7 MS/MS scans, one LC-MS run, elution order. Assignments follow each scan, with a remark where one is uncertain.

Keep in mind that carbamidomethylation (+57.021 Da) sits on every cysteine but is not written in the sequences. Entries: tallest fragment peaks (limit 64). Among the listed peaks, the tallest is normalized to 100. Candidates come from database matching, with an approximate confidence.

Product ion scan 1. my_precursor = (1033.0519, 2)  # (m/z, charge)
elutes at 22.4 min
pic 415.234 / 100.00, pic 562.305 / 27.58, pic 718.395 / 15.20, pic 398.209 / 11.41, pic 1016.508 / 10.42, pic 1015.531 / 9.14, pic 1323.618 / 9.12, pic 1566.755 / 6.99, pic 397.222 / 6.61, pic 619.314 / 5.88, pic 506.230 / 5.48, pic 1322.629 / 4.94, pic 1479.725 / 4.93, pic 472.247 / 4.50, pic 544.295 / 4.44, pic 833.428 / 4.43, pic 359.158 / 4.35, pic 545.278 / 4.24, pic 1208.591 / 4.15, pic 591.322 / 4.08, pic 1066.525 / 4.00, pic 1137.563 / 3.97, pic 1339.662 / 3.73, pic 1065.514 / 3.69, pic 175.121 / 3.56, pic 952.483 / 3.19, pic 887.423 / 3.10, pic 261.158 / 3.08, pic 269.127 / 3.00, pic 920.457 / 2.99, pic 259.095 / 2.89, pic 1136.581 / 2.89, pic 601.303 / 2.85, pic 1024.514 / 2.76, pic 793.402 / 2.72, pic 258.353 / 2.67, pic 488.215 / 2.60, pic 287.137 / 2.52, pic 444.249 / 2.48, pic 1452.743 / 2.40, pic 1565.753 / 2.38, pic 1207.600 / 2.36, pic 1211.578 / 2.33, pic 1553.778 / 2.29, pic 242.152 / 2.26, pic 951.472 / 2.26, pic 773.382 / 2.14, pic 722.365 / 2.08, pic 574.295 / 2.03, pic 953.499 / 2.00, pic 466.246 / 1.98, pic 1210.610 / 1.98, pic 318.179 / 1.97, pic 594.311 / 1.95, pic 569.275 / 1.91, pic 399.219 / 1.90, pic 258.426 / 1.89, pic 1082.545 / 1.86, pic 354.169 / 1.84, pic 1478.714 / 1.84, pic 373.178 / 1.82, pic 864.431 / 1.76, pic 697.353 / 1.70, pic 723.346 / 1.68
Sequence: AKLEATLQEEAAIQQEHR, 60%; else none of these, 40%
Ions assigned:
m/z 619.314: b12-18^2
m/z 175.121: y1
m/z 952.483: y8
m/z 1024.514: precursor-17^2
m/z 793.402: y6-17
m/z 569.275: y4
m/z 864.431: y7-17

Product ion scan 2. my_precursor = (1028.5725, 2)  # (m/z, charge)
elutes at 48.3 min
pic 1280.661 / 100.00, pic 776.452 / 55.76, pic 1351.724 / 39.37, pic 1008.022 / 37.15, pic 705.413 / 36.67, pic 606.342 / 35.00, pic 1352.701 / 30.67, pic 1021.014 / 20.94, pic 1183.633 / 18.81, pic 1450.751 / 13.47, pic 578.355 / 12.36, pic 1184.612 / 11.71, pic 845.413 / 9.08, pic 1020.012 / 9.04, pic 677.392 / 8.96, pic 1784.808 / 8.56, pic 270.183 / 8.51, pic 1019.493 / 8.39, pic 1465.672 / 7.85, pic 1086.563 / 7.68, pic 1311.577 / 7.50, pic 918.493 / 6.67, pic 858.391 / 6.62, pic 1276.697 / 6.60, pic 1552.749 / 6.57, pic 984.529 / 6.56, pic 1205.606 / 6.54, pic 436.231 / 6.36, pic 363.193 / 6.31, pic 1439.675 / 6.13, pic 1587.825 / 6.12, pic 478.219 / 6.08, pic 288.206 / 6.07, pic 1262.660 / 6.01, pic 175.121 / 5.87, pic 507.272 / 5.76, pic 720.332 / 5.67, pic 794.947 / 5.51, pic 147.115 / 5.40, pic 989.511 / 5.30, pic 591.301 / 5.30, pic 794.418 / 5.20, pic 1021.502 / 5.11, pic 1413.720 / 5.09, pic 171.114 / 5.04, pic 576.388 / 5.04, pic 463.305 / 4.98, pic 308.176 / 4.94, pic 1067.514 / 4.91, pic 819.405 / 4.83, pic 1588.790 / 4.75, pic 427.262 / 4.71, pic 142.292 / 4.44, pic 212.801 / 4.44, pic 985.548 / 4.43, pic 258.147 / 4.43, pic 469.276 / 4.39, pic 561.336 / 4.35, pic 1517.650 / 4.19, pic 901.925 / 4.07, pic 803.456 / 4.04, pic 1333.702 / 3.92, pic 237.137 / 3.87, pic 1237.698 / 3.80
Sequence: AVVAQHVAPPPGIVEIDSEK, 99%
Ions assigned:
m/z 1280.661: y12
m/z 776.452: b8
m/z 1351.724: y13
m/z 705.413: b7
m/z 606.342: b6
m/z 1183.633: y11
m/z 1450.751: y14
m/z 270.183: b3
m/z 1086.563: y10
m/z 984.529: y19-17^2
m/z 436.231: int. VAQH
m/z 363.193: y3
m/z 1587.825: y15
m/z 478.219: y4
m/z 1262.660: y12-18
m/z 720.332: y6
m/z 147.115: y1
m/z 989.511: y9
m/z 591.301: y5
m/z 794.418: y15^2
m/z 171.114: b2
m/z 819.405: y7
m/z 258.147: y2-18
m/z 469.276: b5
m/z 1333.702: y13-18
m/z 237.137: int. HV
m/z 1237.698: b13

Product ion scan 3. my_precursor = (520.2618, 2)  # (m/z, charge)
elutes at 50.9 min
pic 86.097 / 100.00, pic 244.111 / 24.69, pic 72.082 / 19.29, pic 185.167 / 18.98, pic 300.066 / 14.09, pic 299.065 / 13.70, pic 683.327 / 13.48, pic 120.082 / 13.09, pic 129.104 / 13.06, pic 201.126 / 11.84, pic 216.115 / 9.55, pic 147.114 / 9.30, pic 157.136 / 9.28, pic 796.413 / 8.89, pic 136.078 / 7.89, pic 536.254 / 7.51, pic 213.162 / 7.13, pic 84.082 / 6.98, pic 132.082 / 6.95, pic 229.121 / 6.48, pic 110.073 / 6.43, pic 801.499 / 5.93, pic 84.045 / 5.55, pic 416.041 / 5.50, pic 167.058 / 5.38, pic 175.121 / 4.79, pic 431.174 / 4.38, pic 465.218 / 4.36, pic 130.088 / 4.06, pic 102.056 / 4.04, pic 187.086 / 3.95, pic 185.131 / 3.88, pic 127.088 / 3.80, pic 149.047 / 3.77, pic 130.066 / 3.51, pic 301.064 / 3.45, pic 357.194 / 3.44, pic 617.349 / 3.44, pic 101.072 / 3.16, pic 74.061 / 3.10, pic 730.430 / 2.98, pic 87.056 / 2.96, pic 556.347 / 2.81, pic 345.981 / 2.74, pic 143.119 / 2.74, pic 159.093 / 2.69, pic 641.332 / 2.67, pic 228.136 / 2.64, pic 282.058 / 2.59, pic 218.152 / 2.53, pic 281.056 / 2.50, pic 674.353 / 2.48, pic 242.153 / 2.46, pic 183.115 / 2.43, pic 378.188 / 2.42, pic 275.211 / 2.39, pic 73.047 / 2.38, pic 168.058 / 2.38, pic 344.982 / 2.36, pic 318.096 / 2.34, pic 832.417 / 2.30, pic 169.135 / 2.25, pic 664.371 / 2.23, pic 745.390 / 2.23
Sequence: GWLFASCAK, 99%
Ions assigned:
m/z 86.097: L/I immonium
m/z 244.111: b2
m/z 683.327: y6
m/z 120.082: F immonium
m/z 129.104: y1-18
m/z 201.126: y2-17
m/z 216.115: a2
m/z 147.114: y1
m/z 796.413: y7
m/z 536.254: y5
m/z 84.082: K-17 immonium
m/z 465.218: y4
m/z 130.088: y1-17
m/z 357.194: b3
m/z 159.093: W immonium
m/z 218.152: y2
m/z 378.188: y3

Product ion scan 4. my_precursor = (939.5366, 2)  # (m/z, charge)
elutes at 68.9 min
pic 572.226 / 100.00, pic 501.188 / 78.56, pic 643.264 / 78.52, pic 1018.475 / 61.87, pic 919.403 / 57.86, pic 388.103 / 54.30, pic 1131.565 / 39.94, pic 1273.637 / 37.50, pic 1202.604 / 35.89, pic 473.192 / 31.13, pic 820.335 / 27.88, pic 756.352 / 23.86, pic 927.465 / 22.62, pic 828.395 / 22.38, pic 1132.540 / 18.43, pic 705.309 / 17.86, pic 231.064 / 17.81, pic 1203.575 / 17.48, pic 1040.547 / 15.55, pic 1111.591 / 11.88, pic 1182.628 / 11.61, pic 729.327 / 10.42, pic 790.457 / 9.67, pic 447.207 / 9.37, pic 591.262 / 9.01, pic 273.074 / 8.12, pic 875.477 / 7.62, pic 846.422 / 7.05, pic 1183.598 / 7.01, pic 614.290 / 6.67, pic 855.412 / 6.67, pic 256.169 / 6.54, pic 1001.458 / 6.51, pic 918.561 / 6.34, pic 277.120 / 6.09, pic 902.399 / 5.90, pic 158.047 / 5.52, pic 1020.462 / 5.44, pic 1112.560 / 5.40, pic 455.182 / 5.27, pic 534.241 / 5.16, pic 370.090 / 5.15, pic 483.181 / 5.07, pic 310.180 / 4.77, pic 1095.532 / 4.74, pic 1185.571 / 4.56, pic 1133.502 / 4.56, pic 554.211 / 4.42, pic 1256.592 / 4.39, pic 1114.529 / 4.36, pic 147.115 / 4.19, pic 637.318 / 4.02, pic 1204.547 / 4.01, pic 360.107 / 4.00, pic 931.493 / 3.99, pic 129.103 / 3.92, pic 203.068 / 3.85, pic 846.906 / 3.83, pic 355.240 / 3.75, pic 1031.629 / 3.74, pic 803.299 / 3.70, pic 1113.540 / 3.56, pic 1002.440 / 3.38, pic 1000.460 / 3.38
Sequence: EFIESLQLKPGQVVYK, 90%
Ions assigned:
m/z 790.457: y7
m/z 918.561: y8
m/z 277.120: b2
m/z 310.180: y2
m/z 147.115: y1
m/z 129.103: y1-18
m/z 1031.629: y9

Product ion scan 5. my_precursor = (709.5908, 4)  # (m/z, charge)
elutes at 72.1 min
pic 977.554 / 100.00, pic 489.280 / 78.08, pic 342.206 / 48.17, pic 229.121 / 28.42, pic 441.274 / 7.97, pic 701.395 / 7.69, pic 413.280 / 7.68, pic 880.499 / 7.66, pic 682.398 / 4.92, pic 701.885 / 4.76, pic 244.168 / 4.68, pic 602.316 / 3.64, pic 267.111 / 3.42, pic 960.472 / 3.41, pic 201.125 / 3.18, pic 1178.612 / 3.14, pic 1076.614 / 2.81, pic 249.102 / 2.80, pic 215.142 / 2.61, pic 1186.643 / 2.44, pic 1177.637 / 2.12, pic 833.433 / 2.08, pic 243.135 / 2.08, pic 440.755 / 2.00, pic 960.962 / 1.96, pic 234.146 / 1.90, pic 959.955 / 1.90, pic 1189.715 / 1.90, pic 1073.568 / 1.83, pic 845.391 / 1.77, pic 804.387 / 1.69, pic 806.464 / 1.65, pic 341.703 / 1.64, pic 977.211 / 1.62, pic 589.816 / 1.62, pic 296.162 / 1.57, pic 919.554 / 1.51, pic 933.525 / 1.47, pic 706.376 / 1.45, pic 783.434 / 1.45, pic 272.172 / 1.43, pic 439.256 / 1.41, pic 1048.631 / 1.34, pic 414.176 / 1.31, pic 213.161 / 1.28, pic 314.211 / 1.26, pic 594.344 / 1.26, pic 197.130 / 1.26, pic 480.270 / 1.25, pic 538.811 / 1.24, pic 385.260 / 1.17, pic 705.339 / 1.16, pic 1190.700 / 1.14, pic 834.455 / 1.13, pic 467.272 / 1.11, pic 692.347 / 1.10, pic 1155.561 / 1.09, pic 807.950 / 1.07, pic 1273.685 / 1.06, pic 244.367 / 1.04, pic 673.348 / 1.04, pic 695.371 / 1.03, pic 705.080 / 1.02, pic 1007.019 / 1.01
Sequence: EHFINYLTQCHCYHVAEFELPK, 60%; else none of these, 40%
Ions assigned:
m/z 244.168: y2
m/z 267.111: b2
m/z 249.102: b2-18
m/z 833.433: y7
m/z 959.955: y15^2
m/z 845.391: y13^2
m/z 804.387: b6
m/z 414.176: b3
m/z 705.339: precursor-17^4
m/z 705.080: precursor-18^4

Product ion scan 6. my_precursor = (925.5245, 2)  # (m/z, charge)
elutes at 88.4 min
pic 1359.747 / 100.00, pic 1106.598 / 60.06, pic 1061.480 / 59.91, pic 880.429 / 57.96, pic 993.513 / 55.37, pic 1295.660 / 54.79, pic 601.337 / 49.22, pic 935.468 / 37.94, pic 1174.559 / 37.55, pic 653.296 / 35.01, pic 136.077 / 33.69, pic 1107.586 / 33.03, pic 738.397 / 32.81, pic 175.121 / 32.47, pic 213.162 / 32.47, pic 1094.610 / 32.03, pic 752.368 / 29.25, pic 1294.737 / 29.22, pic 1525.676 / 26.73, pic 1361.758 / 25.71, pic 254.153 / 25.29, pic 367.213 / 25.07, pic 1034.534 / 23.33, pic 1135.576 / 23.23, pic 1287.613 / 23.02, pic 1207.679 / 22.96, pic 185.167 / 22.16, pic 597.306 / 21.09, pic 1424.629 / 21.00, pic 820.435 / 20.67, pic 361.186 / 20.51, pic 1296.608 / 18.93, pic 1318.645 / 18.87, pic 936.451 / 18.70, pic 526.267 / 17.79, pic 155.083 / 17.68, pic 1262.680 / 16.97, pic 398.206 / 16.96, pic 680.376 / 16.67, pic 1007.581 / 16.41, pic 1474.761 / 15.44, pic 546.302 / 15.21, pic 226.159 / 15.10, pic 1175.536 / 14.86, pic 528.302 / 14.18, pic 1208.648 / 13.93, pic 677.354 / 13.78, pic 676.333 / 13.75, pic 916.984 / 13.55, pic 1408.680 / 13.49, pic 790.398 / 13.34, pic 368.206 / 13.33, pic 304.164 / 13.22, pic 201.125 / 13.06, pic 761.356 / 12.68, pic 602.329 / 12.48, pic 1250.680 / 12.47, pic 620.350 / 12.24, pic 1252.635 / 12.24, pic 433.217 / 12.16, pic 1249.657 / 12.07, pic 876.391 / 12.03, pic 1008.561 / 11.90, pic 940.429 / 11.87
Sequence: AGLGSGLSLSGLVHPELSR, 90%
Ions assigned:
m/z 601.337: y5
m/z 738.397: y6
m/z 175.121: y1
m/z 1094.610: y10
m/z 1294.737: y12
m/z 1207.679: y11
m/z 820.435: y7-17
m/z 1007.581: y9

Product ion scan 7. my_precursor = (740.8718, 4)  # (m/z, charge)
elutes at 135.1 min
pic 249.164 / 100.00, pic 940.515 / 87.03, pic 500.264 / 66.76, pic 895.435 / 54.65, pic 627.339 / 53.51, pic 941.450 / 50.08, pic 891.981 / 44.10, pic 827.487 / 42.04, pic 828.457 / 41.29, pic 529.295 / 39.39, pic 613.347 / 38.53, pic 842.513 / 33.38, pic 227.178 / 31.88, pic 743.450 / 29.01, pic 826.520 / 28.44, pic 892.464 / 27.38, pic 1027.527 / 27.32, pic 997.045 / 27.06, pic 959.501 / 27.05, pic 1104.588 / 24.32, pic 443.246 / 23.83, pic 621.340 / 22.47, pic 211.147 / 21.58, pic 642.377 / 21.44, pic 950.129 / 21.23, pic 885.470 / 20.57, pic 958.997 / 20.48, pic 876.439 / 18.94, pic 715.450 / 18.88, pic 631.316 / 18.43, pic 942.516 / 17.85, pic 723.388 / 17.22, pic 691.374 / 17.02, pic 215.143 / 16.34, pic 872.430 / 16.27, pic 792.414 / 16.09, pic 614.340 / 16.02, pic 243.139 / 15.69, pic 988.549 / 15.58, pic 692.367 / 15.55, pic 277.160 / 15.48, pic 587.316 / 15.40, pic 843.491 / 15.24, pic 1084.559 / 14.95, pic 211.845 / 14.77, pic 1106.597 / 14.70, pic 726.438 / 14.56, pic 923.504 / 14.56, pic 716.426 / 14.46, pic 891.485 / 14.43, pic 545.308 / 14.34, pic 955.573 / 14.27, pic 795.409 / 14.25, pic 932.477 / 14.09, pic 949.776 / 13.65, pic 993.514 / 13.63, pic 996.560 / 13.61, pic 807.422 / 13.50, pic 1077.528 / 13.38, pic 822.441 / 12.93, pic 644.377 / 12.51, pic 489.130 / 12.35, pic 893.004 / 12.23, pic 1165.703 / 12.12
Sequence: LYGDESELHFWTVAAHYLHSLSQEK, 90%
Ions assigned:
m/z 249.164: a2
m/z 895.435: y23^3
m/z 1027.527: y17^2
m/z 959.501: y16^2+i
m/z 1104.588: y9
m/z 885.470: y15^2
m/z 958.997: y16^2
m/z 876.439: y22^3
m/z 691.374: y6
m/z 792.414: y14^2
m/z 692.367: y12^2
m/z 277.160: b2
m/z 587.316: y5-17
m/z 923.504: y8-18
m/z 949.776: y24^3

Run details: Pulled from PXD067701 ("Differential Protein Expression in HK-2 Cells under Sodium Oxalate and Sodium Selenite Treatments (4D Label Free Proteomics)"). Organism: Homo sapiens. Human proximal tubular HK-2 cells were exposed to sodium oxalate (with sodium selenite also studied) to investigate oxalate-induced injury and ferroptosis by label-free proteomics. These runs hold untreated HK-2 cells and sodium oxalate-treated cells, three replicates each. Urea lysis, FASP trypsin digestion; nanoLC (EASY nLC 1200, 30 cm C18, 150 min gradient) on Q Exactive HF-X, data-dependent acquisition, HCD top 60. Experimental condition: strain: HK-2; material: cells. The proteins were cleaved with trypsin. Ions fragmented via HCD.